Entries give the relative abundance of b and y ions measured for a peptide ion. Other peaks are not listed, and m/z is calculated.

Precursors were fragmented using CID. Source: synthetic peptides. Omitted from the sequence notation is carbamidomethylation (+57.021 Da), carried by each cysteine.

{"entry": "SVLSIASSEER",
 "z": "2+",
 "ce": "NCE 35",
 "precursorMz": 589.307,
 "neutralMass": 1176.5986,
 "m_z": [175.119, 187.108, 300.192, 304.138, 304.162, 387.224, 396.198, 433.204, 439.714, 496.256, 500.308, 520.236, 545.791, 571.345, 607.268, 658.377, 678.305, 745.409, 791.389, 874.452, 878.421, 991.505, 1003.494],
 "intensity": [1.5, 3.6, 7.8, 7.1, 7.1, 8.4, 0.4, 12.2, 0.6, 15.4, 14.3, 24.1, 1.2, 48.0, 59.7, 11.3, 100.0, 3.7, 18.9, 3.9, 30.6, 11.4, 3.9],
 "assignment": ["y1", "b2", "b3", "y5²⁺", "y2", "b4", "y7²⁺", "y3", "y8²⁺", "y9²⁺", "b5", "y4", "y10²⁺", "b6", "y5", "b7", "y6", "b8", "y7", "b9", "y8", "y9", "b10"]}

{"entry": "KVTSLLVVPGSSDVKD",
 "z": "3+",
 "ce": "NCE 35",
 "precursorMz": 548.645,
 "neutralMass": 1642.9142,
 "m_z": [165.113, 181.108, 228.171, 262.140, 265.171, 282.137, 321.713, 329.218, 354.164, 361.208, 371.247, 402.690, 416.250, 420.781, 452.225, 476.235, 497.818, 501.759, 541.334, 558.301, 563.267, 584.850, 642.364, 642.419, 650.299, 658.359, 691.898, 707.321, 708.883, 741.487, 755.946, 758.417, 804.373, 840.555, 903.442, 1002.510],
 "intensity": [0.1, 0.2, 1.7, 4.5, 0.2, 0.1, 0.6, 0.9, 0.6, 3.8, 9.1, 100.0, 1.3, 48.7, 11.9, 2.3, 2.2, 2.1, 0.7, 0.8, 2.5, 0.8, 9.0, 9.0, 1.9, 1.2, 12.4, 4.5, 0.5, 36.9, 13.5, 2.6, 64.7, 42.3, 2.6, 0.6],
 "assignment": ["b3²⁺", "y3²⁺", "b2", "y2", "b5²⁺", "y5²⁺", "b6²⁺", "b3", "y7²⁺", "y3", "b7²⁺", "y8²⁺", "b4", "b8²⁺", "y9²⁺", "y4", "b10²⁺", "y10²⁺", "b11²⁺", "y11²⁺", "y5", "b12²⁺", "b13²⁺", "b6", "y6", "y13²⁺", "b14²⁺", "y7", "y14²⁺", "b7", "b15²⁺", "y15²⁺", "y8", "b8", "y9", "y10"]}

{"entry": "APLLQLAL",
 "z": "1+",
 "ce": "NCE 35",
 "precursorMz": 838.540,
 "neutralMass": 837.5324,
 "m_z": [282.181, 316.223, 395.265, 444.282, 523.324, 557.366, 636.408, 670.450, 707.445, 767.503],
 "intensity": [1.7, 0.5, 6.6, 6.5, 31.9, 4.9, 93.3, 1.6, 100.0, 2.3],
 "assignment": ["b3", "y3", "b4", "y4", "b5", "y5", "b6", "y6", "b7", "y7"]}

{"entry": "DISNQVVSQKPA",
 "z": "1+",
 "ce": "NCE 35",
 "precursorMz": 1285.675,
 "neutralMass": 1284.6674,
 "m_z": [430.193, 443.261, 530.293, 558.252, 629.362, 657.320, 728.430, 756.389, 843.421, 856.489, 970.532, 971.479, 1057.564, 1099.574, 1170.648, 1196.627],
 "intensity": [4.7, 15.0, 35.7, 24.9, 34.3, 70.9, 19.0, 100.0, 36.6, 11.1, 8.8, 76.9, 20.8, 32.1, 52.2, 33.3],
 "assignment": ["b4", "y4", "y5", "b5", "y6", "b6", "y7", "b7", "b8", "y8", "y9", "b9", "y10", "b10", "y11", "b11"]}

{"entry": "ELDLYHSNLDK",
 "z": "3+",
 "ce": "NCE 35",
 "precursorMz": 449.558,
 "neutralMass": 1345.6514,
 "m_z": [147.113, 188.116, 243.134, 245.137, 262.140, 288.653, 357.182, 358.161, 375.224, 386.187, 429.703, 438.714, 471.245, 486.725, 489.267, 495.256, 543.267, 552.770, 576.299, 600.780, 609.312, 713.358, 972.442],
 "intensity": [0.1, 0.1, 0.2, 0.1, 0.2, 0.2, 6.8, 3.8, 0.6, 0.1, 1.9, 100.0, 0.2, 0.5, 0.3, 23.8, 0.1, 21.6, 0.5, 0.2, 0.1, 0.1, 0.1],
 "assignment": ["y1", "y3²⁺", "b2", "y4²⁺", "y2", "y5²⁺", "y6²⁺", "b3", "y3", "b6²⁺", "b7²⁺", "y7²⁺", "b4", "b8²⁺", "y4", "y8²⁺", "b9²⁺", "y9²⁺", "y5", "b10²⁺", "y10²⁺", "y6", "b8"]}

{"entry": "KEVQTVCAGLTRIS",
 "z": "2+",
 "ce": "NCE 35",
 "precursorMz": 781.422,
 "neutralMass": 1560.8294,
 "m_z": [258.145, 357.213, 359.216, 375.235, 423.213, 439.232, 476.283, 485.272, 487.242, 488.766, 539.290, 586.320, 589.367, 594.308, 603.319, 646.388, 652.853, 672.359, 685.388, 717.375, 717.425, 728.901, 845.419, 877.456, 916.456, 973.477, 976.524, 1077.572, 1086.561, 1187.609, 1205.631, 1304.699, 1343.710, 1433.742],
 "intensity": [4.9, 10.2, 1.9, 7.4, 3.8, 1.4, 17.7, 6.6, 0.7, 1.1, 3.0, 5.6, 10.5, 4.3, 1.0, 34.3, 2.6, 71.5, 20.4, 28.2, 28.2, 91.8, 5.5, 100.0, 10.9, 5.5, 46.6, 65.4, 12.3, 8.5, 38.3, 41.6, 0.6, 24.0],
 "assignment": ["b2", "b3", "y7²⁺", "y3", "b7²⁺", "y8²⁺", "y4", "b4", "b9²⁺", "y9²⁺", "y10²⁺", "b5", "y5", "b11²⁺", "y11²⁺", "y6", "y12²⁺", "b12²⁺", "b6", "y13²⁺", "y7", "b13²⁺", "b7", "y8", "b8", "b9", "y9", "y10", "b10", "b11", "y11", "y12", "b12", "y13"]}

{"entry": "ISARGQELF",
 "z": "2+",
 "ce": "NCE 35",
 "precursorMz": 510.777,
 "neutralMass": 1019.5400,
 "m_z": [166.086, 201.123, 243.145, 272.160, 279.170, 307.174, 371.696, 408.213, 410.719, 428.238, 428.262, 454.235, 485.283, 536.271, 593.293, 613.342, 742.384, 749.394, 820.431, 855.468, 907.463],
 "intensity": [26.3, 5.6, 1.9, 0.3, 27.7, 1.3, 35.5, 3.9, 4.8, 100.0, 100.0, 3.9, 3.2, 0.7, 2.1, 16.2, 98.3, 2.5, 12.6, 55.6, 7.2],
 "assignment": ["y1", "b2", "b5²⁺", "b3", "y2", "b6²⁺", "b7²⁺", "y3", "y7²⁺", "b8²⁺", "b4", "y8²⁺", "b5", "y4", "y5", "b6", "b7", "y6", "y7", "b8", "y8"]}

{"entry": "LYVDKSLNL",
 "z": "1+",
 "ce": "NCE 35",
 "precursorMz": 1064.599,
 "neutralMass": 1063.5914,
 "m_z": [359.229, 376.223, 446.261, 491.250, 574.356, 619.345, 689.383, 706.377, 788.451, 819.461, 933.504, 951.515],
 "intensity": [0.5, 5.8, 1.6, 20.7, 25.3, 35.5, 34.2, 56.5, 23.9, 94.9, 100.0, 17.6],
 "assignment": ["y3", "b3", "y4", "b4", "y5", "b5", "y6", "b6", "y7", "b7", "b8", "y8"]}

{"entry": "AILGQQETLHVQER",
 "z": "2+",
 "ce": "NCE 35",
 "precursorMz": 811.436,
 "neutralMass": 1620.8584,
 "m_z": [298.213, 304.162, 355.234, 432.220, 483.293, 506.265, 531.289, 546.296, 570.294, 611.351, 634.323, 662.834, 668.347, 719.376, 724.381, 740.394, 775.918, 781.432, 841.441, 882.479, 954.525, 1011.522, 1091.584, 1139.580, 1190.653, 1267.639, 1318.711, 1324.660, 1437.745, 1447.754],
 "intensity": [2.4, 4.3, 2.7, 26.5, 4.6, 1.0, 31.6, 1.3, 4.6, 5.1, 1.6, 46.6, 66.8, 100.0, 4.1, 7.9, 9.3, 36.1, 4.1, 34.2, 8.9, 30.2, 22.2, 31.6, 30.3, 4.4, 6.8, 11.0, 3.0, 6.4],
 "assignment": ["b3", "y2", "b4", "y3", "b5", "y8²⁺", "y4", "b10²⁺", "y9²⁺", "b6", "y10²⁺", "y11²⁺", "y5", "y12²⁺", "b13²⁺", "b7", "y13²⁺", "y6", "b8", "y7", "b9", "y8", "b10", "y9", "b11", "y10", "b12", "y11", "y12", "b13"]}

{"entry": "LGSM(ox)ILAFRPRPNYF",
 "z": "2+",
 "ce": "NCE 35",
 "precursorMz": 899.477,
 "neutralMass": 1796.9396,
 "m_z": [329.150, 405.180, 443.193, 475.254, 518.264, 540.245, 548.788, 584.307, 629.858, 631.348, 640.849, 678.384, 696.346, 697.391, 702.385, 735.406, 770.908, 793.399, 814.424, 816.938, 849.454, 949.500, 1005.555, 1096.569, 1102.608, 1167.606, 1258.709, 1280.690, 1355.762, 1393.774],
 "intensity": [0.4, 1.6, 0.8, 0.1, 2.7, 13.4, 0.7, 4.2, 21.4, 5.4, 4.2, 0.8, 3.1, 8.8, 3.4, 8.8, 17.9, 100.0, 12.2, 21.1, 11.0, 3.1, 24.2, 3.8, 1.3, 4.2, 7.9, 2.6, 0.1, 0.3],
 "assignment": ["y2", "b4", "y3", "y7²⁺", "b5", "y4", "y8²⁺", "y9²⁺", "b11²⁺", "b6", "y10²⁺", "b12²⁺", "y5", "y11²⁺", "b7", "b13²⁺", "y12²⁺", "y6", "y13²⁺", "b14²⁺", "b8", "y7", "b9", "y8", "b10", "y9", "b11", "y10", "b12", "y11"]}

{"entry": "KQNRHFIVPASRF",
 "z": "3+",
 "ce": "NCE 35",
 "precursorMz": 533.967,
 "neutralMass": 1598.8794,
 "m_z": [166.086, 186.106, 205.113, 257.161, 264.156, 289.158, 322.187, 332.686, 338.692, 371.204, 395.235, 406.220, 409.219, 462.762, 468.769, 480.257, 512.296, 527.305, 537.298, 560.822, 577.309, 596.341, 615.349, 639.857, 664.364, 672.370, 676.378, 717.907, 736.399, 789.462, 811.432, 924.516, 936.530, 1023.585, 1073.589],
 "intensity": [0.2, 0.1, 0.1, 0.5, 0.1, 14.0, 0.3, 4.1, 2.9, 0.1, 0.4, 19.2, 2.0, 47.2, 0.4, 5.9, 86.1, 1.6, 0.1, 2.1, 100.0, 1.5, 1.2, 0.7, 4.4, 10.2, 26.8, 0.5, 33.7, 12.0, 0.8, 1.5, 2.0, 5.1, 0.1],
 "assignment": ["y1", "b3²⁺", "y3²⁺", "b2", "b4²⁺", "y5²⁺", "y2", "b5²⁺", "y6²⁺", "b3", "y7²⁺", "b6²⁺", "y3", "b7²⁺", "y8²⁺", "y4", "b8²⁺", "b4", "y9²⁺", "b9²⁺", "y5", "b10²⁺", "y10²⁺", "b11²⁺", "b5", "y11²⁺", "y6", "b12²⁺", "y12²⁺", "y7", "b6", "b7", "y8", "b8", "y9"]}

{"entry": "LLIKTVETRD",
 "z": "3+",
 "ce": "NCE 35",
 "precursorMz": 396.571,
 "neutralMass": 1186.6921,
 "m_z": [134.045, 196.100, 227.175, 234.681, 260.622, 285.205, 290.146, 310.156, 334.739, 340.259, 360.680, 391.194, 424.727, 449.784, 468.354, 481.269, 520.236, 527.835, 537.811, 569.402, 619.305, 668.471, 720.352, 797.513, 848.447],
 "intensity": [0.1, 0.1, 15.0, 0.1, 0.2, 0.1, 0.2, 0.2, 0.5, 0.6, 0.3, 3.2, 5.0, 0.1, 0.1, 100.0, 2.8, 0.2, 17.0, 0.3, 0.5, 0.3, 2.5, 0.1, 0.1],
 "assignment": ["y1", "y3²⁺", "b2", "b4²⁺", "y4²⁺", "b5²⁺", "y2", "y5²⁺", "b6²⁺", "b3", "y6²⁺", "y3", "y7²⁺", "b8²⁺", "b4", "y8²⁺", "y4", "b9²⁺", "y9²⁺", "b5", "y5", "b6", "y6", "b7", "y7"]}

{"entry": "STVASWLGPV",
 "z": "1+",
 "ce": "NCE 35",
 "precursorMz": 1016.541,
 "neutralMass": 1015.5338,
 "m_z": [288.155, 359.193, 385.245, 446.225, 571.324, 632.304, 658.356, 729.393, 745.388, 802.409, 828.461, 899.462, 929.509],
 "intensity": [0.4, 2.7, 8.1, 2.8, 35.3, 42.0, 34.6, 22.3, 95.8, 100.0, 17.3, 10.2, 0.8],
 "assignment": ["b3", "b4", "y4", "b5", "y5", "b6", "y6", "y7", "b7", "b8", "y8", "b9", "y9"]}

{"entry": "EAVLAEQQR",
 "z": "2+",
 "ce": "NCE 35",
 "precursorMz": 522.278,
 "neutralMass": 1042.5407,
 "m_z": [175.119, 201.087, 280.643, 300.155, 303.178, 316.162, 372.704, 413.239, 422.238, 431.236, 457.756, 484.277, 560.279, 613.319, 631.316, 741.378, 744.400, 843.468, 869.436, 914.505],
 "intensity": [4.4, 10.4, 0.2, 20.7, 14.5, 0.3, 24.1, 14.4, 23.2, 29.6, 1.7, 13.7, 82.2, 8.2, 100.0, 3.8, 51.0, 8.2, 3.5, 0.1],
 "assignment": ["y1", "b2", "y4²⁺", "b3", "y2", "y5²⁺", "y6²⁺", "b4", "y7²⁺", "y3", "y8²⁺", "b5", "y4", "b6", "y5", "b7", "y6", "y7", "b8", "y8"]}